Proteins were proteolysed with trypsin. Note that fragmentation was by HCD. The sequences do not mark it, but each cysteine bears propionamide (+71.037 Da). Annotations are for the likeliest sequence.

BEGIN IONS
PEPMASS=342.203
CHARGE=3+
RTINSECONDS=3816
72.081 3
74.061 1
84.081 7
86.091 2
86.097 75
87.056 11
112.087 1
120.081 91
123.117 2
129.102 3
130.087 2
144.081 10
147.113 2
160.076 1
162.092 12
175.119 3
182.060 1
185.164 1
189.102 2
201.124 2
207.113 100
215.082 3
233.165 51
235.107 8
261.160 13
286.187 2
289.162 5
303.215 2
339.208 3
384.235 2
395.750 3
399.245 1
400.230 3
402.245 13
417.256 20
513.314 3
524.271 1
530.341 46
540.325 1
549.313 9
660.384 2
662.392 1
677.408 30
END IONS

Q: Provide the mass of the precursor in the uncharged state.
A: Using (m/z − 1.00728) × 3, the mass is 1023.587 Da.

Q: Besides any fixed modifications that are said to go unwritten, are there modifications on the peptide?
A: The answer is no.

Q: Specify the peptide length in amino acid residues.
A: It contains 8 residues.

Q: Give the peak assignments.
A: 147.113 = y1 | 74.061 = y1++ | 303.215 = y2 | 417.256 = y3 | 530.341 = y4 | 677.408 = y5 | 339.208 = y5++ | 395.750 = y6++ | 235.107 = b2 | 129.102 = y1-H2O | 130.087 = y1-NH3 | 286.187 = y2-NH3 | 399.245 = y3-H2O | 400.230 = y3-NH3 | 513.314 = y4-NH3 | 660.384 = y5-NH3 | 207.113 = a2 | 233.165 = int(FL-CO) | 261.160 = int(FL) | 384.235 = int(INR) | 84.081 = immonium K-NH3 | 86.097 = immonium L/I | 87.056 = immonium N | 112.087 = immonium R-NH3 | 120.081 = immonium F

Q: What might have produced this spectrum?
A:
  SFLFINRK - 99%

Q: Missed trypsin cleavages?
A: The sequence shows 1: after R7.

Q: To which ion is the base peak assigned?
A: The peak at m/z 207.113 is the ion a2, which here means the first 2 residues (SF), charge 1+, minus CO.

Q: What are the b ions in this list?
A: b2.

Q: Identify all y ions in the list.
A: y1, y2, y3, y4, y5 and y6.